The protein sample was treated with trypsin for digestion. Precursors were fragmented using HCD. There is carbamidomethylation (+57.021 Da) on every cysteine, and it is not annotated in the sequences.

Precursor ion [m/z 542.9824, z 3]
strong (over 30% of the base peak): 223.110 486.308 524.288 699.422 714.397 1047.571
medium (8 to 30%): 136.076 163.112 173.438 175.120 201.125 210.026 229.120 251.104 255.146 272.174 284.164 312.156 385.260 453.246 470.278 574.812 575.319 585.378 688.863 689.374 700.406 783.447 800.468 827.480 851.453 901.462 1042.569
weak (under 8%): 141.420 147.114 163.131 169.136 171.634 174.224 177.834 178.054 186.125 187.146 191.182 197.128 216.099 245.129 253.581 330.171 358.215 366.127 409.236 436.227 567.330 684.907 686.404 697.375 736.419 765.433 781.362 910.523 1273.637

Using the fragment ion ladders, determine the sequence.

Taking the precursor at m/z 542.9824 with its charge of 3+, we get a neutral mass of 1625.925 Da.

Stepping through the y ions from the C-terminus, beginning from water plus a proton (19.018):
y1 175.120: +156.102 = R
y2 272.174: +97.054 = P
y3 385.260: +113.086 = L/I
y4 486.308: +101.048 = T
y5 585.378: +99.070 = V
y6 699.422: +114.044 = N
y7 800.468: +101.046 = T
From the last y ion to the intact peptide (MH+): 826.46 = residues not identified by this step

b series read N-terminus first; origin at a proton (1.007):
b? 470.278: +469.271 = residues not identified by this step
b? 567.330: +97.052 = P
b? 714.397: +147.067 = F
b? 827.480: +113.083 = L/I
b? 1042.569: +215.089 = a gap consistent with N + T, or Q + S

Partial sequence: <469.271>PFLTNVTLPR. Read L as L or I.

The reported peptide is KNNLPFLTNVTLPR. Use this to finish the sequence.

Gap 469.271 -> KNNL (469.265)
Its calculated mass is 1625.925 Da, and the precursor gives 1625.925.

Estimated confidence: high, 99%
Assignments:
y1	175.12
y2	272.17
y3	385.26
y4	486.31
y5	585.38
y6	699.42
y7	800.47
b4	470.28
b5	567.33
b5^2	284.16
b6	714.40
b7	827.48
b9	1042.57
y2-17	255.15
y7-17	783.45
b4-17	453.25
b6-17	697.38
b8-18	910.52
a6	686.40
int(LPF)	358.22